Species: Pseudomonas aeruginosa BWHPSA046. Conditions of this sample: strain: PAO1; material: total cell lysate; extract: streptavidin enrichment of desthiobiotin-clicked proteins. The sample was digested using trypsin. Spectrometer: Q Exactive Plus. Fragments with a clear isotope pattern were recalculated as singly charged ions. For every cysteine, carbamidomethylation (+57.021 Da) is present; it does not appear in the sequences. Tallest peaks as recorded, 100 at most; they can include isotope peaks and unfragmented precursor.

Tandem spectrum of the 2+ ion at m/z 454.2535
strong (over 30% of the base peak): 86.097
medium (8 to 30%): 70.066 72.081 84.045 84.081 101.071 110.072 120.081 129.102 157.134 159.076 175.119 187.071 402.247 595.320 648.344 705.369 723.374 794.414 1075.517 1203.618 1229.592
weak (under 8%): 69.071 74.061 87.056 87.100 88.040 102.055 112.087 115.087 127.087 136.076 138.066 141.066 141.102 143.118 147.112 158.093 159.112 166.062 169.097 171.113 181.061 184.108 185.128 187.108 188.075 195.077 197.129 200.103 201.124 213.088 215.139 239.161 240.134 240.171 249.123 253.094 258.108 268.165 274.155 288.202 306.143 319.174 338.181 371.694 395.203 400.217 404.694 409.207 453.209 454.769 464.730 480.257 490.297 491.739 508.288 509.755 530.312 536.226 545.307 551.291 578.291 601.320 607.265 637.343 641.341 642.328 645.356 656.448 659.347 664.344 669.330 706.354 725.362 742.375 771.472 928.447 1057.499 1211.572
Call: LAQSLGYR
Confidence: 0.99
Molecular formula: C40H66N12O12 | Intensity explained: 40% | Bonds covered: 7 of 7 | Neutral mass: 906.492 Da | Residues the ladder does not order: none
What each peak is:
mz,ion
86.097,immonium L/I
175.119,y(1)
595.320,y(5)
723.374,y(6)
705.369,y(6)-H2O
157.134,a(2)
84.045,immonium Q-NH3
794.414,y(7)
101.071,immonium Q
395.203,y(3)
185.128,b(2)
87.100,immonium L/I isotope
706.354,y(6)-NH3
136.076,immonium Y
508.288,y(4)
338.181,y(2)
158.093,y(1)-NH3
112.087,immonium R-NH3
578.291,y(5)-NH3
400.217,b(4)